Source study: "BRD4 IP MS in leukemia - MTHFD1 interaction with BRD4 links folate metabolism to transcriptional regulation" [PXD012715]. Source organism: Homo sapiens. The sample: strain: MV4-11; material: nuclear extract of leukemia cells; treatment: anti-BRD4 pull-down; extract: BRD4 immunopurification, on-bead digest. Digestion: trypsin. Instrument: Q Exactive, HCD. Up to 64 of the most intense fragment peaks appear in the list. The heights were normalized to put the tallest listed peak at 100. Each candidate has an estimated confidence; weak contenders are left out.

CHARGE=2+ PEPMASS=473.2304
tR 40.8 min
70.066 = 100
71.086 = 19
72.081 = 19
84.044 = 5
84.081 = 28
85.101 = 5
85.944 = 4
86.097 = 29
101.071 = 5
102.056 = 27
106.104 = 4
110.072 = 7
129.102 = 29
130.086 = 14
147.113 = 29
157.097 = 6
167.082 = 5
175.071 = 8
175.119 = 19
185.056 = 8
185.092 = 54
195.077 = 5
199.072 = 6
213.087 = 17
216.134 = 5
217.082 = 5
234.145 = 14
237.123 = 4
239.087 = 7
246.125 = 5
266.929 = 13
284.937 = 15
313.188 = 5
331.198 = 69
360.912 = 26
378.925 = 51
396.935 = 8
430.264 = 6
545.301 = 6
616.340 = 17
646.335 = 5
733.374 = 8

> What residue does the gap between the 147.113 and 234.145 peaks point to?
With a residue mass of 87.032, serine (S) matches the gap of 87.032.

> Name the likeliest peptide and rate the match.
{"DPSSEVPSK": "almost certain"}

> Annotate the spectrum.
| m/z | ion |
|---|---|
| 70.066 | Imm-P |
| 331.198 | y3 |
| 185.092 | a2 |
| 147.113 | y1 |
| 129.102 | y1-H2O |
| 84.081 | Imm-K-NH3 |
| 102.056 | Imm-E |
| 72.081 | Imm-V |
| 213.087 | b2 |
| 234.145 | y2 |
| 130.086 | y1-NH3 |
| 733.374 | y7 |
| 175.071 | int. SS |
| 430.264 | y4 |
| 199.072 | int. SE-H2O |
| 195.077 | b2-H2O |
| 84.044 | Imm-E-H2O |
| 313.188 | y3-H2O |
| 646.335 | y6 |
| 217.082 | int. SE |
| 216.134 | y2-H2O |

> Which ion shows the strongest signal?
m/z 70.066, ion Imm-P, the immonium ion of proline.